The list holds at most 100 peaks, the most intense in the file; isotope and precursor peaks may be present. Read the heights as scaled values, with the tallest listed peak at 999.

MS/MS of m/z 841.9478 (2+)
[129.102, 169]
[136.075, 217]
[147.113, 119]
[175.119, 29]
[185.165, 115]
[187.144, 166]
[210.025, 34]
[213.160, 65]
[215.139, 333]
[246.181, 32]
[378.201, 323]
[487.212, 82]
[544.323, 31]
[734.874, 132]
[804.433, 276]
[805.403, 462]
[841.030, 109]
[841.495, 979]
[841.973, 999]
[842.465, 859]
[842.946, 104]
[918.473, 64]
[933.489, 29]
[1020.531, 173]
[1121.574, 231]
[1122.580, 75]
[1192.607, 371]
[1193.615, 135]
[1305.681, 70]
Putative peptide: TLYIATSKPWEFAR, firm, 99%
Mass error: -1.0 ppm
Matched intensity: 41%
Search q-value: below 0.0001
From protein: 5'-nucleotidase (PP_0094, Q88RN5)
Organism: Pseudomonas putida
Neutral mass: 1681.881 Da
Order not shown by the fragments: T1-L2, P9-A13
Assigned peaks: y1 at 175.12, y6 at 805.40, y7 at 933.49, y8 at 1020.53, y9 at 1121.57, y10 at 1192.61, y11 at 1305.68, y12 2+ at 734.87, b2 at 215.14, b3 at 378.20, b5-H2O at 544.32, a2 at 187.14, immonium Y at 136.08, y9 M+1 at 1122.58, y10 M+1 at 1193.62

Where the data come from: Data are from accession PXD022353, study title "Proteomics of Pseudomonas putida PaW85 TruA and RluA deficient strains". Sample: Pseudomonas putida KT2440. Recorded for this sample: strain: PaW85 (KT2440 isogenic); material: whole cells; genotype: truA deletion; medium: M9 glucose + casamino acids; time: mid-log phase. Cleavage enzyme: trypsin. Instrument for these spectra: LTQ Orbitrap XL.